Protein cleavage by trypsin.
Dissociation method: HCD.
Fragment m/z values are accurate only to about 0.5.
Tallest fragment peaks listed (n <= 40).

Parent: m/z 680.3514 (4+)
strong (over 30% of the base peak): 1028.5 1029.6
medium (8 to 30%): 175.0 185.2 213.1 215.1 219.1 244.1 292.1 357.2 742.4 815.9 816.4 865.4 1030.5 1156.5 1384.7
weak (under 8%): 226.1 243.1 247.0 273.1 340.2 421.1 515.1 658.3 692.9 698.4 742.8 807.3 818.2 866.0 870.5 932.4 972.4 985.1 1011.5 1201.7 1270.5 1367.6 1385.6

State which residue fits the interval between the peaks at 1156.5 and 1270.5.
The interval measures 114.0 and matches asparagine (N), residue mass 114.0.

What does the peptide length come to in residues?
It contains 22 residues.

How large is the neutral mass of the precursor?
In daltons, 2717.376, from (m/z − 1.00728) × 4.

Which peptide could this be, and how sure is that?
LVLENEYQVFVNNKPIC[Carbamidomethyl]QFAHR
Posterior probability: 99%
Other possibilities: none

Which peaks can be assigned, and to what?
175.0 y1, 185.2 a2, 213.1 b2, 658.3 y5, 692.9 y11(2+), 698.4 b6, 742.4 y12(2+), 815.9 y13(2+), 818.2 y6, 865.4 y14(2+), 972.4 b8-NH3, 1028.5 y8, 1029.6 y8 13C, 1156.5 y9, 1270.5 y10, 1367.6 y11-NH3, 1384.7 y11, 1385.6 y11 13C

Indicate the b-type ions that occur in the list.
b2 and b6.

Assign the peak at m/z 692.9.
Assignment for m/z 692.9: y11(2+), i.e. the last 11 residues (NNKPICQFAHR), charge 2+.

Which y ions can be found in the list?
y1, y5, y6, y8, y9, y10, y11, y12, y13 and y14.